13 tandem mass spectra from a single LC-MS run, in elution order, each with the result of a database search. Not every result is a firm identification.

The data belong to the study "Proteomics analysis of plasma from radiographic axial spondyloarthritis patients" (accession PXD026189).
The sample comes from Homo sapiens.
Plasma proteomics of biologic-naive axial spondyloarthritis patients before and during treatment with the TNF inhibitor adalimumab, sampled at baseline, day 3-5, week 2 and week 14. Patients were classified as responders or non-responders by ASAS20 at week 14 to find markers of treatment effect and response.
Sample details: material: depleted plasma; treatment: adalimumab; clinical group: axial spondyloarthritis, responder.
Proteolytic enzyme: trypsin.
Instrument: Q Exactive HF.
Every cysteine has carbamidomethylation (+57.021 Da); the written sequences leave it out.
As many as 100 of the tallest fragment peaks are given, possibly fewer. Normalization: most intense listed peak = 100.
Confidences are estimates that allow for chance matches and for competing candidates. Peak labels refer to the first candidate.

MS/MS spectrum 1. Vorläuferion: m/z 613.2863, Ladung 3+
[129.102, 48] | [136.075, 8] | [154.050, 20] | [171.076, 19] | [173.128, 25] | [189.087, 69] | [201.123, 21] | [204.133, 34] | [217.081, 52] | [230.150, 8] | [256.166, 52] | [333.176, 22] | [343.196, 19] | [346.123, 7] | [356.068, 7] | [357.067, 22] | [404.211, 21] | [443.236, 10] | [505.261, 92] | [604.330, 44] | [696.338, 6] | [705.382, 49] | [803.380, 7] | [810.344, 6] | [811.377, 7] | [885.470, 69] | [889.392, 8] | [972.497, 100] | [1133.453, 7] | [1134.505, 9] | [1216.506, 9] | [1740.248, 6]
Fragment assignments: {"y1-H2O": 129.102, "int. TV-CO": 173.128, "a2": 189.087, "int. TV": 201.123, "y2": 204.133, "b2": 217.081, "int. TK": 230.150, "y3": 333.176, "b3": 346.123, "y4": 404.211, "y5": 505.261, "y6": 604.330, "y13^2+": 696.338, "y7": 705.382, "y15^2+": 811.377, "b10": 1133.453, "b11-H2O": 1216.506}
Candidate sequences:
#1 SEETKE(-18.01)NEGFTVTAEGK | possible
#2 SEETKENE(-18.01)GFTVTAEGK | possible
The site of the modification is ambiguous.

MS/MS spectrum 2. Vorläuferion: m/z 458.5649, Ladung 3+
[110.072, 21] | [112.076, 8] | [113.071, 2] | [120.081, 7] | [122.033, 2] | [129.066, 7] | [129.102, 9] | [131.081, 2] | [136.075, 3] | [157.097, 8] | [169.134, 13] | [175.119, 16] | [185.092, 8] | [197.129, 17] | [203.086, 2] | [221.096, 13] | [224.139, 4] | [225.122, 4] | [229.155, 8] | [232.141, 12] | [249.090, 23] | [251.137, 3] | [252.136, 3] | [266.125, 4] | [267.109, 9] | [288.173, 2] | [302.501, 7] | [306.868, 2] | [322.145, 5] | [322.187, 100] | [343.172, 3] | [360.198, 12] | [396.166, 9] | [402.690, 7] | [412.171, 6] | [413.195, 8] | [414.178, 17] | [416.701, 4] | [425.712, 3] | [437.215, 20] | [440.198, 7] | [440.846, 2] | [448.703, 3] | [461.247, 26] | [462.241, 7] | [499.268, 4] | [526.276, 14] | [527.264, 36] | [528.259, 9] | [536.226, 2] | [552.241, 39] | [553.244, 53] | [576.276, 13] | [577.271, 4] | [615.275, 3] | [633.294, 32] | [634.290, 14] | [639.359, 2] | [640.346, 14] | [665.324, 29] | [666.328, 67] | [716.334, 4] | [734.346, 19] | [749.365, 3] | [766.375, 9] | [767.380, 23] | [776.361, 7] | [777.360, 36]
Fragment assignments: {"immonium H": 110.072, "immonium F": 120.081, "y1": 175.119, "y2": 232.141, "b2": 267.109, "y3-NH3": 343.172, "y3": 360.198, "b3-H2O": 396.166, "b3": 414.178, "y4": 461.247, "a4": 499.268, "b4": 527.264, "y5": 576.276, "y6": 633.294, "b5": 640.346, "y7-H2O": 716.334, "y7": 734.346}
Candidate sequences:
#1 HQ(+0.98)FLLTGDTQGR | confident

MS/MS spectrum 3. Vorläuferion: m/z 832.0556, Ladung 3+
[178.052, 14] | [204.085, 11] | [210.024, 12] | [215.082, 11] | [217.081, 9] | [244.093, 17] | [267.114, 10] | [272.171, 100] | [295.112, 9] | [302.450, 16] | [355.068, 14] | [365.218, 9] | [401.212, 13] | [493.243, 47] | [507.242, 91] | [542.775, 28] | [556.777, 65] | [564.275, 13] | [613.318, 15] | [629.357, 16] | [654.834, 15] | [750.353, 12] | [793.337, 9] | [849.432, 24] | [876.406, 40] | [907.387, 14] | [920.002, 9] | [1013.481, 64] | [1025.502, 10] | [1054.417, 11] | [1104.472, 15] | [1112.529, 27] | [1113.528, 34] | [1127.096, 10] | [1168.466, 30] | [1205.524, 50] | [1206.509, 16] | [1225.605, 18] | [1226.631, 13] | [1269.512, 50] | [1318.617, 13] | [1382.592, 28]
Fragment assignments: {"b2": 244.093, "y2": 272.171, "y3": 401.212, "b8^2+": 507.242, "b9^2+": 556.777, "y4": 564.275, "b10^2+": 613.318, "b11-H2O^2+": 654.834, "y6": 793.337, "b7": 876.406, "y7": 907.387, "b8": 1013.481, "y8": 1054.417, "y9-CH4SO": 1104.472, "b9": 1112.529, "b9 iso1": 1113.528, "y9": 1168.466, "y10": 1269.512, "y11": 1382.592}
Candidate sequences:
#1 DQTIRFDHVITNM(+15.99)NNN(+0.98)YEPR | likely
#2 DQTIRFDHVITNM(+15.99)NN(+0.98)NYEPR | unlikely
The site of the modification is ambiguous.

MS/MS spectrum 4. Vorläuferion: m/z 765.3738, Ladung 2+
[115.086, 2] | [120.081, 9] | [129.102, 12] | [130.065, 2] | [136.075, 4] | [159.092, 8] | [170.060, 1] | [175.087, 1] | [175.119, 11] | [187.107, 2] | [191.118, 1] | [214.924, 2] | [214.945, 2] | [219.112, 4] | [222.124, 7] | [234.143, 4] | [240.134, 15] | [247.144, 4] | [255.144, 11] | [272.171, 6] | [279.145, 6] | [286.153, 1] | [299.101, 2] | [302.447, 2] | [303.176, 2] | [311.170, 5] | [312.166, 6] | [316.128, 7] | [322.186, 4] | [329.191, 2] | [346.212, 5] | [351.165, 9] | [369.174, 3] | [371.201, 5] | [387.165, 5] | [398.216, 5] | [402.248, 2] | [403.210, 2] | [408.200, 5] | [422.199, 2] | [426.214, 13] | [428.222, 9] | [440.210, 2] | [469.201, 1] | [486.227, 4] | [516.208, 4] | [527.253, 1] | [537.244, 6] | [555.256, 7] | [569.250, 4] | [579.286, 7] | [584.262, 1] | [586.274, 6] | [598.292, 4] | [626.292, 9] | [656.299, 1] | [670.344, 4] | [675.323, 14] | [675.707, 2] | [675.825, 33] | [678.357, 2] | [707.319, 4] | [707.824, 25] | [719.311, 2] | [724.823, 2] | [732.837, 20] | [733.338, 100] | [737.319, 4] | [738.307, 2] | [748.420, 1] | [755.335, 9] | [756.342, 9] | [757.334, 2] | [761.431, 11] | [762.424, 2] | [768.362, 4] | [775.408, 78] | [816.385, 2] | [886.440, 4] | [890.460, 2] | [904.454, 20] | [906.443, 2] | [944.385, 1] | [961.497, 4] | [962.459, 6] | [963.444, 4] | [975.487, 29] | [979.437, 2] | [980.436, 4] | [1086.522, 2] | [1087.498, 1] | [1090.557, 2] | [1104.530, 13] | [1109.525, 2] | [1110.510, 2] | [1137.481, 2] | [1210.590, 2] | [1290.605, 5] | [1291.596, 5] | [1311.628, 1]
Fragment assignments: no assignments
Candidate sequences: no peptide assigned

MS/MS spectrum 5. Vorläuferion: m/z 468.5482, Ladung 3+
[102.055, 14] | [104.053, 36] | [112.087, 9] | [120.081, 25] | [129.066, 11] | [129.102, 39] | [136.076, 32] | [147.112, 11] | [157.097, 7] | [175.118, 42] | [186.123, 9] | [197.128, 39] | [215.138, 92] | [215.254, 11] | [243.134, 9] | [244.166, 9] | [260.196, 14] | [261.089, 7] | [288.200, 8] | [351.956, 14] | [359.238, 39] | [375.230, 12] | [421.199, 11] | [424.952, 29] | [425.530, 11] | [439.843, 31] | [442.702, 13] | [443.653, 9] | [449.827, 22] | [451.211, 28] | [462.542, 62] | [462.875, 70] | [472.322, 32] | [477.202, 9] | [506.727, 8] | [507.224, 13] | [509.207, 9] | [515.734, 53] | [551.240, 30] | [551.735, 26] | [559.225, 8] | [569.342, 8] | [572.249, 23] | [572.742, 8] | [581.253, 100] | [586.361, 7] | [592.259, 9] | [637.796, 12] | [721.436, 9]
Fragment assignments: {"a1": 102.055, "immonium M": 104.053, "immonium R-NH3": 112.087, "immonium Y": 136.076, "y1": 175.118, "a2": 215.138, "b2": 243.134, "y2": 288.200, "y3": 359.238, "y10^3+": 425.530, "prec-H2O^3+": 462.542, "prec-NH3^3+": 462.875, "y4": 472.322, "y8-H2O^2+": 506.727, "y8-NH3^2+": 507.224, "y8^2+": 515.734, "y5-NH3": 569.342, "y9-H2O^2+": 572.249, "y9-NH3^2+": 572.742, "y9^2+": 581.253, "y5": 586.361, "y10^2+": 637.796}
Candidate sequences:
#1 EIMENYNIALR with a calcium ion in place of two protons (+37.947 Da) (unlocalised) | probable

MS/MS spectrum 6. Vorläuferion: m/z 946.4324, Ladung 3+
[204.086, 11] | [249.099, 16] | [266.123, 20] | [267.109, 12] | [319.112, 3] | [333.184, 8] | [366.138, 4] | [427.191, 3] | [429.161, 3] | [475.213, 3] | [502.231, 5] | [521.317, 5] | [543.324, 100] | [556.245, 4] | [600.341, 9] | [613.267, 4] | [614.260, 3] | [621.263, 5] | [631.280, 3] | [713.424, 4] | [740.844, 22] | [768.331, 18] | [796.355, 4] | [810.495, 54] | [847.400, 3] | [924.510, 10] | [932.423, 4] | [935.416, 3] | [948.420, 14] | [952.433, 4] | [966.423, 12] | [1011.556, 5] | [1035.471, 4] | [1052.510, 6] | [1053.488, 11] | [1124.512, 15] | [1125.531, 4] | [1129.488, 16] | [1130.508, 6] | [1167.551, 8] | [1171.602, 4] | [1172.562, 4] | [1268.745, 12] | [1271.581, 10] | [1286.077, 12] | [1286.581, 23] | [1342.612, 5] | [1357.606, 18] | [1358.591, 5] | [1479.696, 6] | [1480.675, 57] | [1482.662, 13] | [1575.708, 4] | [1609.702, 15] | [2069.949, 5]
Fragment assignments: {"b2-NH3": 249.099, "b2": 266.123, "int. PTN(+0.98)D": 429.161, "b8-NH3^2+": 475.213, "y4": 521.317, "b9-H2O^2+": 556.245, "b5": 621.263, "y12^2+": 740.844, "b6": 768.331, "y13-H2O^2+": 796.355, "b8-H2O": 948.420, "b8": 966.423, "y17^2+": 1035.471, "y8": 1052.510, "b9": 1129.488, "y9": 1167.551, "y21^2+": 1286.581, "b11": 1357.606, "y12": 1480.675, "y13": 1609.702, "y17": 2069.949}
Candidate sequences:
#1 HQPQ(+0.98)EFPTYVEPTN(+0.98)DEICEAFRK | likely
#2 HQ(+0.98)PQEFPTYVEPTN(+0.98)DEICEAFRK | unlikely
The site of the modification is ambiguous.

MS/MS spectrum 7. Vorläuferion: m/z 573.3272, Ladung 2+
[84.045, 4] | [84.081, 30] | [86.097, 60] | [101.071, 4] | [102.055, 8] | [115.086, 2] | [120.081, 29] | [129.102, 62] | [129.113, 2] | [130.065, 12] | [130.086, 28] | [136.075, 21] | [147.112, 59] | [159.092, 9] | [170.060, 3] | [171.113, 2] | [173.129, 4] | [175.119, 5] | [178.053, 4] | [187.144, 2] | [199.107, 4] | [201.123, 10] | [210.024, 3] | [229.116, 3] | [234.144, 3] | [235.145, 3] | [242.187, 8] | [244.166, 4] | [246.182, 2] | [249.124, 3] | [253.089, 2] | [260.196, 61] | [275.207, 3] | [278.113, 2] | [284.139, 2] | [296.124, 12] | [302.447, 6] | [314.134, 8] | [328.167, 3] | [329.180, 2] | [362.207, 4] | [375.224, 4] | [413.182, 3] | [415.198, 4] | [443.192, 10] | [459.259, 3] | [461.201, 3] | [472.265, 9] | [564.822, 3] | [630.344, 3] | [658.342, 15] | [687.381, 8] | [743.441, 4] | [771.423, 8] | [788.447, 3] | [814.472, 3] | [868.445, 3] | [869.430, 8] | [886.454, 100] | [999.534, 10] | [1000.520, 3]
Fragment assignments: {"immonium K-NH3": 84.081, "immonium L/I": 86.097, "y1-H2O": 129.102, "a1": 129.113, "y1-NH3": 130.086, "y1": 147.112, "immonium W": 159.092, "int. LD-CO": 201.123, "int. LD": 229.116, "y2-H2O": 242.187, "y2": 260.196, "y5-NH3^2+": 329.180, "y3": 375.224, "int. WLD": 415.198, "b3": 472.265, "b4": 658.342, "b5": 771.423, "b6-H2O": 868.445, "b6-NH3": 869.430, "b6": 886.454, "b7": 999.534}
Candidate sequences:
#1 RLW(+15.99)WLDLK | likely

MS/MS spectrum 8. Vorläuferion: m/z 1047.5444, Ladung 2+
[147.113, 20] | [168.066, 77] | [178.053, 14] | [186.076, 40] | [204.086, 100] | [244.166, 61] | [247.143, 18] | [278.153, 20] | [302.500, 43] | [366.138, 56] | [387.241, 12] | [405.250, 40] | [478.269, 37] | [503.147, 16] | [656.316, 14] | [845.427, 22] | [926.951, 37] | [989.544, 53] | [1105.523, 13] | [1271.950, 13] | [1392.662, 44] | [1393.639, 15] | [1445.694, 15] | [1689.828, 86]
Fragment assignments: {"y1": 147.113, "y2": 278.153, "b3-H2O": 387.241, "b3": 405.250, "y4": 478.269, "y15^2+": 845.427, "y16^2+": 926.951, "y9": 989.544, "b9": 1105.523, "y12": 1392.662, "y15": 1689.828}
Candidate sequences:
#1 KIYPTVNCQ(+0.98)PLGMISLMK | likely
#2 KIYPTVN(+0.98)CQPLGMISLMK | unlikely
The site of the modification is ambiguous.

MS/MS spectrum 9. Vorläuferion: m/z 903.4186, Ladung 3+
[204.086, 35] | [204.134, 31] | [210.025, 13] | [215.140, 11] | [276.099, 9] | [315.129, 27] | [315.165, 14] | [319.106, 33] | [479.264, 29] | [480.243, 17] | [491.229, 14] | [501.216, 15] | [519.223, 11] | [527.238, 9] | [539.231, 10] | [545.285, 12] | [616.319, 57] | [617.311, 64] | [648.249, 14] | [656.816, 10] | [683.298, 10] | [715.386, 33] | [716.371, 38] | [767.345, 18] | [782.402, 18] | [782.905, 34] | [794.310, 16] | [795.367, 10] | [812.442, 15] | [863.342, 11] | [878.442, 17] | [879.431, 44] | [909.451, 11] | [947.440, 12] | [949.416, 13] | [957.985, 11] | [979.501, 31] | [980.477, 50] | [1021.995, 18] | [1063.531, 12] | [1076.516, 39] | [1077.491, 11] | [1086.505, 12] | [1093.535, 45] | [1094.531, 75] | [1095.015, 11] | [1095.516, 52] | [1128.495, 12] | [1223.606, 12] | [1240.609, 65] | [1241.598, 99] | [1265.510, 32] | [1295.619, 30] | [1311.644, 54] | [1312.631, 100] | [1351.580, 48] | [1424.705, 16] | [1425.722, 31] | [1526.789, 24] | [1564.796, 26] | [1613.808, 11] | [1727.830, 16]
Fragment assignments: {"y2": 204.134, "int. TL": 215.140, "int. M(+15.99)GA": 276.099, "y3-NH3": 315.165, "b3": 319.106, "y4": 479.264, "a5": 491.229, "b5-H2O": 501.216, "b5": 519.223, "y5": 616.319, "b6-H2O": 648.249, "y11^2+": 656.816, "y6": 715.386, "b8": 794.310, "b9-H2O": 863.342, "y7": 878.442, "y8": 979.501, "y19^2+": 1021.995, "y9-H2O": 1076.516, "y9-NH3": 1077.491, "y20-H2O^2+": 1086.505, "y9": 1094.531, "y20^2+": 1095.516, "y10-H2O": 1223.606, "y10": 1241.598, "b13-H2O": 1265.510, "y11-NH3": 1295.619, "y11": 1312.631, "y12": 1425.722, "y13": 1526.789, "y14": 1613.808}
Candidate sequences:
#1 TGCSLM(+15.99)GASVDSTLAFN(+0.98)TYVHFQGK | possible
#2 TGCSLM(+15.99)GASVDSTLAFNTYVHFQ(+0.98)GK | unlikely
The site of the modification is ambiguous.

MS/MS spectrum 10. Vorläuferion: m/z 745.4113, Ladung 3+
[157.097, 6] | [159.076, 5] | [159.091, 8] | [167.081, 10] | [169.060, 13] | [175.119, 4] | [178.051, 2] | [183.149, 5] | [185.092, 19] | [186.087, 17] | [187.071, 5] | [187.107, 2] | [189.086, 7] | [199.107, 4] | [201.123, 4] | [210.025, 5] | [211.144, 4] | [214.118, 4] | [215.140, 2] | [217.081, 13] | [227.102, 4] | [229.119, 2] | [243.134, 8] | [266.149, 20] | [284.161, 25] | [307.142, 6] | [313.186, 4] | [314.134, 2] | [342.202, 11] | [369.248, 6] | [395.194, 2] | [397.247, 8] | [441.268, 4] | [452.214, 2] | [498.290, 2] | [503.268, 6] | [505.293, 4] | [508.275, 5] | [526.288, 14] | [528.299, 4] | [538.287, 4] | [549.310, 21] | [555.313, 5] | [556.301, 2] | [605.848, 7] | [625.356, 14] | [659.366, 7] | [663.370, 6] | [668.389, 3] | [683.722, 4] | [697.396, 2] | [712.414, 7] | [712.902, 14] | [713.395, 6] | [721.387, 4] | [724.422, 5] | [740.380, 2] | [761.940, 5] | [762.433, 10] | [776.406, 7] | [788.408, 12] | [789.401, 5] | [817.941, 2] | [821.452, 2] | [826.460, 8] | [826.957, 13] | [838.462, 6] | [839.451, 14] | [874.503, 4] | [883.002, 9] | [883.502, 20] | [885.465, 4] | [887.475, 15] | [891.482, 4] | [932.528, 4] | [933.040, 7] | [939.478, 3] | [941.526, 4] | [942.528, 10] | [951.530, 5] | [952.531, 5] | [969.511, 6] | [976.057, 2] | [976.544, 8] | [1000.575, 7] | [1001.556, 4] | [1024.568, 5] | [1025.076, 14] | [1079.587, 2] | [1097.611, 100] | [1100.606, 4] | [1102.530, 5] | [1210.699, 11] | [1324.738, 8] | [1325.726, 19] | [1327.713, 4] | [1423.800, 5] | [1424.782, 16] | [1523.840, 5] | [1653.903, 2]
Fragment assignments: {"int. PS-CO": 157.097, "int. PS-H2O": 167.081, "b2-NH3": 169.060, "int. LP-CO": 183.149, "int. PS": 185.092, "b2": 186.087, "int. SV": 187.107, "int. Q(+0.98)V-CO": 201.123, "int. LP": 211.144, "int. LQ(+0.98)-CO": 215.140, "int. Q(+0.98)V": 229.119, "int. LQ(+0.98)": 243.134, "int. PSV-H2O": 266.149, "int. PSV": 284.161, "y2": 307.142, "int. VLQ(+0.98)": 342.202, "int. PSVL": 397.247, "int. VLQ(+0.98)V": 441.268, "b5-NH3": 452.214, "y4": 503.268, "int. PSVLQ(+0.98)": 526.288, "y9^2+": 549.310, "y10^2+": 605.848, "int. PSVLQ(+0.98)V": 625.356, "y5": 659.366, "y11^2+": 663.370, "y18^3+": 683.722, "y12^2+": 712.902, "y13^2+": 762.433, "y6": 788.408, "y14-H2O^2+": 817.941, "y14^2+": 826.957, "y15-H2O^2+": 874.503, "y15^2+": 883.502, "y7": 887.475, "b9-H2O": 891.482, "y16^2+": 933.040, "y17^2+": 976.544, "y8": 1000.575, "y18^2+": 1025.076, "y9-H2O": 1079.587, "y9": 1097.611, "y10": 1210.699, "y11": 1325.726, "y12": 1424.782, "y13": 1523.840}
Candidate sequences:
#1 GQPSVLQ(+0.98)VVN(+0.98)LPIVERPVCK | likely

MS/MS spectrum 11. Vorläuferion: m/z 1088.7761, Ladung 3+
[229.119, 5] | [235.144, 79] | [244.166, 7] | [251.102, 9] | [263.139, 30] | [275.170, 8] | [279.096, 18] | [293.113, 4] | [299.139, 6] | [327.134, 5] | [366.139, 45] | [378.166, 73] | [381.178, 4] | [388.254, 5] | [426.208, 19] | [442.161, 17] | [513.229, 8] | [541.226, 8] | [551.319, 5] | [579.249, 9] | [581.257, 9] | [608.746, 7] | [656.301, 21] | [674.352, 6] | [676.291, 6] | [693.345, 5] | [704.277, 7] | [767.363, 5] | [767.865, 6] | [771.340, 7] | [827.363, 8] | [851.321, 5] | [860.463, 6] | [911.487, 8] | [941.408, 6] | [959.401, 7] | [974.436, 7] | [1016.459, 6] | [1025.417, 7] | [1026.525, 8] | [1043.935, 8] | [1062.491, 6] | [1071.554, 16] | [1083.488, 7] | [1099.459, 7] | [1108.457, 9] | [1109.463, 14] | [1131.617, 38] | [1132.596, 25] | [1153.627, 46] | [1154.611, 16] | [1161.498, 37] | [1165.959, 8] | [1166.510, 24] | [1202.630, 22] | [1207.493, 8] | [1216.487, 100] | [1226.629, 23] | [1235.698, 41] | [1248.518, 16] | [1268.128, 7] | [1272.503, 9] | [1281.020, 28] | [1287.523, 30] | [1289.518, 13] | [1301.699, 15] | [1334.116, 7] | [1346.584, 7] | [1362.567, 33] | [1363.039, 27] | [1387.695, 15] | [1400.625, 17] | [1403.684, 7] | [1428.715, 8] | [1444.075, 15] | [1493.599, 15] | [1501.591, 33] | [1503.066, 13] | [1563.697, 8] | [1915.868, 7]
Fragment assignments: {"a2": 235.144, "int. YD-CO": 251.102, "b2": 263.139, "int. YD": 279.096, "int. YE": 293.113, "int. YY-CO": 299.139, "int. YY": 327.134, "b3": 378.166, "y4": 426.208, "int. YDY": 442.161, "a4": 513.229, "b4": 541.226, "y11^2+": 608.746, "y6": 656.301, "y9-H2O": 941.408, "y9": 959.401, "y19^2+": 1043.935, "y20-H2O^2+": 1099.459, "y20^2+": 1108.457, "y21^2+": 1165.959, "y22-H2O^2+": 1207.493, "y11": 1216.487, "y23-NH3^2+": 1272.503, "y23^2+": 1281.020, "y12": 1287.523, "y24^2+": 1362.567, "y13": 1400.625, "y25^2+": 1444.075, "y26^2+": 1501.591, "y14": 1563.697}
Candidate sequences:
#1 VYDYYETDESVVAEYIAPCSTDTEHGNV plus a calcium ion in place of two protons (+37.947 Da), site not determined | probable

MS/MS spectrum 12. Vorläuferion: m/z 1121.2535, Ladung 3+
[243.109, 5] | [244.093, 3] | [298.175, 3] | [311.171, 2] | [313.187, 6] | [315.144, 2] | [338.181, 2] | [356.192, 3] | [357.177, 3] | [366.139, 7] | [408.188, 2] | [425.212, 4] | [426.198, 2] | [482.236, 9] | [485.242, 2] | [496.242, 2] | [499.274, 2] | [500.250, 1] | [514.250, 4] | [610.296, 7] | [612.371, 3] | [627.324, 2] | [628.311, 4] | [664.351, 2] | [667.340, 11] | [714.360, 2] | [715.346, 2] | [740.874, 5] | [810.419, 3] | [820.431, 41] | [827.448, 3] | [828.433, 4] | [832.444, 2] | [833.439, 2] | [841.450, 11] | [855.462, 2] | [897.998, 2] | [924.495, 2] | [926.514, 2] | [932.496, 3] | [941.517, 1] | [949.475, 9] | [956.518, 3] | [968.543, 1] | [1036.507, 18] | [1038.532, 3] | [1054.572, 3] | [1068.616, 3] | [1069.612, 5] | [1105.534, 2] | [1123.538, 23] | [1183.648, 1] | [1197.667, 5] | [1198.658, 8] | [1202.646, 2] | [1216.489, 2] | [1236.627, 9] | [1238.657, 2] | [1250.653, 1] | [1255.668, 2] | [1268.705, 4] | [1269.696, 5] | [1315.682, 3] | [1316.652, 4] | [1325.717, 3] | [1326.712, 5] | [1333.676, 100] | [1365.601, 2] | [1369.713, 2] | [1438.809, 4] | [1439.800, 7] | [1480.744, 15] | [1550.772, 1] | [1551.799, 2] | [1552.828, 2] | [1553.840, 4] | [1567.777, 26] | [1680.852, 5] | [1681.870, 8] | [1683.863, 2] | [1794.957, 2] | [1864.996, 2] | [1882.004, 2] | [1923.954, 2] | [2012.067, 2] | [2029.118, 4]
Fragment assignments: {"int. NQ": 243.109, "int. PLS": 298.175, "b3": 313.187, "int. QW": 315.144, "y2": 338.181, "int. INQ": 356.192, "y3-NH3": 408.188, "y3": 425.212, "y4": 482.236, "b4": 499.274, "int. PLSSE": 514.250, "y5": 610.296, "b5": 628.311, "y12^2+": 667.340, "b6": 715.346, "y13^2+": 740.874, "b7-H2O": 810.419, "y7": 820.431, "b7": 828.433, "b15-H2O^2+": 832.444, "b15^2+": 841.450, "b16^2+": 897.998, "b17-H2O^2+": 932.496, "b17^2+": 941.517, "y8": 949.475, "b8": 956.518, "y9": 1036.507, "y19-NH3^2+": 1038.532, "b19-H2O^2+": 1054.572, "b9": 1069.612, "y10-H2O": 1105.534, "y10": 1123.538, "b10": 1198.658, "y11": 1236.627, "b11": 1269.696, "y12-H2O": 1315.682, "y12-NH3": 1316.652, "b12": 1326.712, "y12": 1333.676, "b13": 1439.800, "y13": 1480.744, "y14-NH3": 1550.772, "b14": 1553.840, "y14": 1567.777, "y15": 1680.852, "b15": 1681.870, "b16": 1794.957, "b17-NH3": 1864.996, "b17": 1882.004, "b18-NH3": 2012.067}
Candidate sequences:
#1 IAQWQ(+0.98)SLKLEAGINQLSFPLSSEPIQGSYR | possible
#2 IAQWQSLKLEAGIN(+0.98)QLSFPLSSEPIQGSYR | unlikely
#3 IAQWQSLKLEAGINQ(+0.98)LSFPLSSEPIQGSYR | unlikely
The site of the modification is ambiguous.

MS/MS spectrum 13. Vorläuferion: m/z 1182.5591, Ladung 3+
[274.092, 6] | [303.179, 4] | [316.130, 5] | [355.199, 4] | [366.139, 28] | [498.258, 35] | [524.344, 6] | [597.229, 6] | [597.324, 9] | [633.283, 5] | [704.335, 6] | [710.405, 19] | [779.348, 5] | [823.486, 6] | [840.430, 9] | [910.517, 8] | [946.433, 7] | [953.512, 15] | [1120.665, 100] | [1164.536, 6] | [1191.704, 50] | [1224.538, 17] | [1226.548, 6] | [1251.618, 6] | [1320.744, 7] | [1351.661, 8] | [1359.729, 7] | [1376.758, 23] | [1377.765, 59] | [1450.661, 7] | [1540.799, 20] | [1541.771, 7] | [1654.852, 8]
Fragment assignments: {"int. WE": 316.130, "int. PKE": 355.199, "y4": 498.258, "int. PLSLL": 524.344, "y5": 597.324, "b5": 633.283, "b6": 704.335, "y6": 710.405, "y7": 823.486, "y8": 910.517, "b8": 946.433, "y10": 1120.665, "y11": 1191.704, "b10": 1224.538, "y12": 1320.744, "y13-H2O": 1359.729, "y13": 1377.765, "y14": 1540.799, "y15": 1654.852}
Candidate sequences:
#1 DPKEYANQFMWEYSTNYGQ(+0.98)APLSLLVSYTK isolated at M+1 | probable